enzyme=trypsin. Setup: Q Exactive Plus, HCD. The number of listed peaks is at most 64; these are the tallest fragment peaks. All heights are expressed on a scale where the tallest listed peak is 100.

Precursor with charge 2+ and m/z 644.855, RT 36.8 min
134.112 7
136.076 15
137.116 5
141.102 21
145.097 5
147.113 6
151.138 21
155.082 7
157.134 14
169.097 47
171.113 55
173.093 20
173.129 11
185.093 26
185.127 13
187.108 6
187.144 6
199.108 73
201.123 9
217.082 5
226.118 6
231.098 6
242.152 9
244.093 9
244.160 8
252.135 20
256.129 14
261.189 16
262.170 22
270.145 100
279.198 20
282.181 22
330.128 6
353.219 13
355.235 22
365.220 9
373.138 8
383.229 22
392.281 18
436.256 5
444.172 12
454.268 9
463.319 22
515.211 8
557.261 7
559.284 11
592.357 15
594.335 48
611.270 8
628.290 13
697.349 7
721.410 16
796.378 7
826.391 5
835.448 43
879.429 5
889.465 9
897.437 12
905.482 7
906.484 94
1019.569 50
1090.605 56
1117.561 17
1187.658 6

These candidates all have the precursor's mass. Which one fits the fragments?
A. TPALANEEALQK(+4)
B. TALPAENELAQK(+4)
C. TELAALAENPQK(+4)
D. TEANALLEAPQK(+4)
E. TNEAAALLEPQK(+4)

Option: A; peptide: TPALANEEALQK(+4). b and y ions that find a matching peak: 19 for A, 13 for B, 5 for C, 5 for D and 4 for E.

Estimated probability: 99%
Fragment assignments: 134.11 y1-NH3, 141.10 internal PA-CO, 151.14 y1, 157.13 internal AL-CO, 169.10 internal PA, 171.11 a2, 185.13 internal AL, 199.11 b2, 242.15 a3, 244.09 internal NE, 252.14 b3-H2O, 261.19 y2-H2O, 262.17 y2-NH3, 270.15 b3, 279.20 y2, 282.18 internal PAL, 330.13 internal EEA, 353.22 internal PALA, 355.24 a4, 365.22 b4-H2O, 373.14 internal NEE, 383.23 b4, 392.28 y3, 436.26 b5-H2O, 444.17 internal ANEE, 454.27 b5, 463.32 y4, 592.36 y5, 594.34 y11++, 697.35 b7, 721.41 y6, 826.39 b8, 835.45 y7, 879.43 b9-H2O, 889.47 y8-NH3, 897.44 b9, 906.48 y8, 1019.57 y9, 1090.61 y10, 1187.66 y11